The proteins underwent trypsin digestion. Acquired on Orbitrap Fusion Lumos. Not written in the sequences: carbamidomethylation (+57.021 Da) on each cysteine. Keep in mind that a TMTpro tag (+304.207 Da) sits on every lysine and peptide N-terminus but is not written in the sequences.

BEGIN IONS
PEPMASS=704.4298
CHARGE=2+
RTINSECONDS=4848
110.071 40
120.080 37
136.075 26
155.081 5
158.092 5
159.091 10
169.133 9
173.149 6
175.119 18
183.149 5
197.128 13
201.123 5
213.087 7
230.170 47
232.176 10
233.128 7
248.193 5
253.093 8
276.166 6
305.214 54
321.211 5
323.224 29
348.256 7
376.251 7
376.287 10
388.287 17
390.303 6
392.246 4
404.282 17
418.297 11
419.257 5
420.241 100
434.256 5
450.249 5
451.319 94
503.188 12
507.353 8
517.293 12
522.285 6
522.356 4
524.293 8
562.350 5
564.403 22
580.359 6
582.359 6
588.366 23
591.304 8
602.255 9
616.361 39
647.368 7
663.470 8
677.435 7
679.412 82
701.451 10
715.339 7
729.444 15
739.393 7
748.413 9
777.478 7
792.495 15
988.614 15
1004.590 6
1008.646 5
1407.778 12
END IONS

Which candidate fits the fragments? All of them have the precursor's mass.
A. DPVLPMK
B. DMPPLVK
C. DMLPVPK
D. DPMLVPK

Pick A, DPVLPMK. Matched ions (b and y): 9 for A, 4 for B, 3 for C and 4 for D.

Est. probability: 99%
Assignments: 451.32: y1, 582.36: y2, 679.41: y3, 792.50: y4, 988.61: y6, 420.24: b1, 517.29: b2, 616.36: b3, 729.44: b4, 392.25: a1, 588.37: a3, 701.45: a4, 305.21: cleaved tag